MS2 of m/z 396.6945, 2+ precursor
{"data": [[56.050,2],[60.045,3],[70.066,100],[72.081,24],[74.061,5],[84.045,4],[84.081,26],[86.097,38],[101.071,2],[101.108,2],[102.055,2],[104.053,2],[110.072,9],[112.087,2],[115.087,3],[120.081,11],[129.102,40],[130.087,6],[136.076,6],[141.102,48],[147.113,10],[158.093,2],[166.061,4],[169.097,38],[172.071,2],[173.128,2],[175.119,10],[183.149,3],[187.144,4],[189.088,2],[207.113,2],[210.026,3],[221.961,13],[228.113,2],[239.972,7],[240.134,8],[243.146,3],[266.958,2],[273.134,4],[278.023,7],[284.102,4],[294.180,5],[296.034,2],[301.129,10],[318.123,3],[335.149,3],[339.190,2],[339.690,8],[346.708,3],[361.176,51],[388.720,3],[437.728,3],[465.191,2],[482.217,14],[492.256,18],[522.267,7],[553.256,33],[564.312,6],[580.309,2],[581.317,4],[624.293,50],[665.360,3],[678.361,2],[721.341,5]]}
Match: APAAFC(cam)R
Reliability: 0.99
Modified residues: carbamidomethylation on C6; Formula: C34H53N11O9S; Precursor error: -0.5 ppm; Bond coverage: 6 of 6
Ion assignments: [(70.066, "imm(P)"), (361.176, "y6²⁺"), (624.293, "y5"), (141.102, "a2"), (169.097, "b2"), (553.256, "y4"), (482.217, "y3"), (120.081, "imm(F)"), (175.119, "y1"), (240.134, "b3"), (721.341, "y6"), (318.123, "y2-NH3"), (335.149, "y2"), (465.191, "y3-NH3"), (112.087, "imm(R-NH3)"), (158.093, "y1-NH3")]

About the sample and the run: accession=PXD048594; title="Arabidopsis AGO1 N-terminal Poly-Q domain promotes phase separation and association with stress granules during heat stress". The biological source of the sample is Arabidopsis thaliana. Recorded for this sample: material: seedlings, GFP immunoprecipitate. Digestion of the proteins employed trypsin. For these measurements the instrument was Q Exactive Plus.